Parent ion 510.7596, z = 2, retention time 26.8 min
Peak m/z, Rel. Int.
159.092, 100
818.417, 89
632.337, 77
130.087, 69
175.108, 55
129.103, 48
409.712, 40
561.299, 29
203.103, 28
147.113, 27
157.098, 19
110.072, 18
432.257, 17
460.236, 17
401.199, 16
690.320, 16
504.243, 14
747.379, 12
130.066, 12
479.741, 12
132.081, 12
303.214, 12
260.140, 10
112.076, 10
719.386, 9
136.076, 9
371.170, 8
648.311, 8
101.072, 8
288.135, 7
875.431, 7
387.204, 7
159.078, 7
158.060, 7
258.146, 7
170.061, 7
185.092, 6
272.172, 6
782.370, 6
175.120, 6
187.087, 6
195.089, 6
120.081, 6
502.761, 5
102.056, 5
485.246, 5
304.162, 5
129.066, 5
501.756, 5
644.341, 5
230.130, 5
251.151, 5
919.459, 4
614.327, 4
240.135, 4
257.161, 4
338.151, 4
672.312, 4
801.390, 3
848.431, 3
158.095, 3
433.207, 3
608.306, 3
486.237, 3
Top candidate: TTWAEERK (99%)
Molecular formula: C44H69N13O15
Calculated monoisotopic mass: 1019.5036 Da
Precursor mass error: +1.0 ppm
Bond coverage: 7 of 7
Observed mass: 1019.505 Da
Residues whose order the peaks leave open: none
Annotation:
102.056 → imm. E
129.103 → y1-18
130.087 → y1-17
147.113 → y1
159.092 → imm. W
175.108 → a2
185.092 → b2-18
203.103 → b2
260.140 → internal TW-28
288.135 → internal TW
303.214 → y2
371.170 → b3-18
401.199 → y6-17^2
409.712 → y6^2
432.257 → y3
460.236 → y7^2
501.756 → p-18^2
561.299 → y4
614.327 → y5-18
632.337 → y5
801.390 → y6-17
818.417 → y6
919.459 → y7

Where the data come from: Sample from Homo sapiens. Recorded for this sample: material: cells; extract: HLA class I bound peptides (immunoprecipitation); fraction: SCX fraction 2. Acquired with HCD fragmentation.